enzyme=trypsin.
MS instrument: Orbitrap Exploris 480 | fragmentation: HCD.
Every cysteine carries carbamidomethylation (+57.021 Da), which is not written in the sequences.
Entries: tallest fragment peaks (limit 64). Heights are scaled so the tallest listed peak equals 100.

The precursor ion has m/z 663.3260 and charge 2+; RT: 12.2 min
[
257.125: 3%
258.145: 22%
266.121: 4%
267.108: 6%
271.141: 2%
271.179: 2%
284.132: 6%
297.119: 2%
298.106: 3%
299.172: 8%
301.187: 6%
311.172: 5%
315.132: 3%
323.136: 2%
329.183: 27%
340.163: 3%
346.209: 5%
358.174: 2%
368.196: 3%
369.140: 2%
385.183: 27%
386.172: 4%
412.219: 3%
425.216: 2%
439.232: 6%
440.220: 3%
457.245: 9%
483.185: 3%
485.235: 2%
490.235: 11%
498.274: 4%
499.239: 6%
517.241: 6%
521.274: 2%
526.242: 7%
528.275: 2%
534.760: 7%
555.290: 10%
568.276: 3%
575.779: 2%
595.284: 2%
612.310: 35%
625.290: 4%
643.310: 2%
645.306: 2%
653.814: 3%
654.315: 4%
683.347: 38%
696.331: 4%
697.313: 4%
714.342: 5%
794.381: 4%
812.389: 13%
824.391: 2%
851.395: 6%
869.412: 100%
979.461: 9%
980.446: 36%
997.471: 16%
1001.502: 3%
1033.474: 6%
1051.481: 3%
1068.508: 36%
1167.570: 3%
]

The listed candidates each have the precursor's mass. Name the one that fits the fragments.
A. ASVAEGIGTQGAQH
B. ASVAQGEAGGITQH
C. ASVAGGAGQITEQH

Choice B, ASVAQGEAGGITQH. The number of matched b and y ions is 8 for A, 17 for B and 9 for C.

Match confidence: secure
Fragment assignments:
y2+ +QH: 284.132
y3+ +T: 385.183
y5+ +GI: 555.290
y6+ +G: 612.310
y7+ +A: 683.347
y8+ +E: 812.389
y9+ +G: 869.412
y10+ +Q: 997.471
y10++: 499.239
y11+ +A: 1068.508
y11++: 534.760
y12+ +V: 1167.570
b3+ +ASV: 258.145
b4+ +A: 329.183
b5+ +Q: 457.245
b7+ +GE: 643.310
b8+ +A: 714.342
y2-NH3+: 267.108
y6-NH3+: 595.284
y8-H2O+: 794.381
y9-H2O+: 851.395
y10-H2O+: 979.461
y10-NH3+: 980.446
y10-H2O++: 490.235
y11-NH3+: 1051.481
y11-NH3++: 526.242
y12-NH3++: 575.779
b4-H2O+: 311.172
b5-H2O+: 439.232
b7-H2O+: 625.290
b8-H2O+: 696.331
b8-NH3+: 697.313
a4+: 301.187
p-H2O++: 654.315
internal AQG: 257.125
internal QGE-H2O: 297.119
internal VAQ: 299.172
internal QGE: 315.132